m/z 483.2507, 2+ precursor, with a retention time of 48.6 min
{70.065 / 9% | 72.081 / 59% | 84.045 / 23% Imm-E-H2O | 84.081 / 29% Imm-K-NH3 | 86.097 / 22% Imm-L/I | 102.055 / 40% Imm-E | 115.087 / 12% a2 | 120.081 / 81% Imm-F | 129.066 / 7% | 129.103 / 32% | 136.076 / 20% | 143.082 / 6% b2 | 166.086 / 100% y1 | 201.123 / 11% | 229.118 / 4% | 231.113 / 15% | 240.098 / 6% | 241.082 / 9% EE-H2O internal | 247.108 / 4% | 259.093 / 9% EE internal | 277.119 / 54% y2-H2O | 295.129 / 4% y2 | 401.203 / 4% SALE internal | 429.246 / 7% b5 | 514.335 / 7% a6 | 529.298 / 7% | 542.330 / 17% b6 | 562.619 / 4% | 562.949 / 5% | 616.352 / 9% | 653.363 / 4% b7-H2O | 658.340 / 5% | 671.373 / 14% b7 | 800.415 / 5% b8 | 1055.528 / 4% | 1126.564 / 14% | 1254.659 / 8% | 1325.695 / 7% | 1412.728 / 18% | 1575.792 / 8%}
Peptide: AAKSALEEF
How sure: 90%
Other contenders: KGDKLEEF 5%
The fragments do not clearly separate these candidates.
Elemental formula: C43H68N10O15
Calculated mass: 964.4866 Da
Precursor error: +0.3 ppm
Matched intensity: 64%
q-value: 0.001
Source protein: SWI/SNF complex subunit SMARCC2 (SMARCC2, Q8TAQ2)
Taxon: Homo sapiens
Observed mass: 964.487 Da

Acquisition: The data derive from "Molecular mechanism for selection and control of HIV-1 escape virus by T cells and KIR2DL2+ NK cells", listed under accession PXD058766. The study's record names Homo sapiens and Human immunodeficiency virus 1. Sample conditions: strain: CD4.221-C*12:02; material: B lymphoblastoid cells; treatment: HIV-1 NL4-3 PolV472A infection; genotype: virus Pol V472A mutant; time: 3 days post infection; extract: HLA class I peptides (W6/32 immunoprecipitation); fraction: even fraction pool. The peptides were not produced by a protease digestion step. Spectra from Q Exactive HF.